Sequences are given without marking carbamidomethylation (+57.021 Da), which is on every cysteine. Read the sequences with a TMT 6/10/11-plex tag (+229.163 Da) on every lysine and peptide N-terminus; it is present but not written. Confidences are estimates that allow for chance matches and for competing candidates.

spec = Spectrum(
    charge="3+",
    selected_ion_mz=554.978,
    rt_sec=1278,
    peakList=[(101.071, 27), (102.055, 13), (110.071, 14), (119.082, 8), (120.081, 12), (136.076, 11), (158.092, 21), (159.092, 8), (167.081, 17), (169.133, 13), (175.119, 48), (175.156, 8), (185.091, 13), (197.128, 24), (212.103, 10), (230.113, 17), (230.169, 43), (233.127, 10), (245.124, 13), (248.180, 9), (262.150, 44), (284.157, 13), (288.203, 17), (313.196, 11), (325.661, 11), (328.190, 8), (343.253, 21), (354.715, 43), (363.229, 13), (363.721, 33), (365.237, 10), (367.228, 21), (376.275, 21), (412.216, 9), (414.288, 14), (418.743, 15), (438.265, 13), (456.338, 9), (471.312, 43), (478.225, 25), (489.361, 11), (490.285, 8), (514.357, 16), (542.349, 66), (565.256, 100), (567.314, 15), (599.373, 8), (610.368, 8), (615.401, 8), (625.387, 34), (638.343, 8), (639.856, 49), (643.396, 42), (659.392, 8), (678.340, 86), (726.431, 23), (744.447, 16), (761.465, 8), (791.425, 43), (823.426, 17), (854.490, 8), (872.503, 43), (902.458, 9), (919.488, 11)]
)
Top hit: LAGATTQLLSSESR
Conf.: very strong, 99%
Chemical formula: C67[13C]4H124N19[15N]O25
Monoisotopic mass: 1661.9151 Da
Explained intensity: 61%
Bond coverage: 12 of 13
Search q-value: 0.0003
Observed mass: 1661.912 Da
Marked peaks:
ion	m/z
y5	565.256
y6	678.340
b4	542.349
y1	175.119
y2	262.150
b3	471.312
b7	872.503
cleaved tag	230.169
y7	791.425
b5	643.396
b5-H2O	625.387
imm Q	101.071
y4	478.225
b6-H2O	726.431
b1	343.253
y1-NH3	158.092
int. TQ	230.113
a4	514.357
b6	744.447
b2	414.288
imm E	102.055
y2-NH3	245.124
y8	919.488
int. TQ-H2O	212.103
y8-NH3	902.458
a5	615.401
b7-H2O	854.490

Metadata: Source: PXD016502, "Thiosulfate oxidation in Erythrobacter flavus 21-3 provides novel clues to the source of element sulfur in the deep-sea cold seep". The analysed material came from Qipengyuania flava. Experimental condition: strain: 21-3; genome: CP032228; material: cells; genotype: wild type; medium: 2216E marine broth in artificial seawater. The protein sample was treated with trypsin for digestion. Tandem mass spectra were obtained on Q Exactive Plus by means of HCD fragmentation.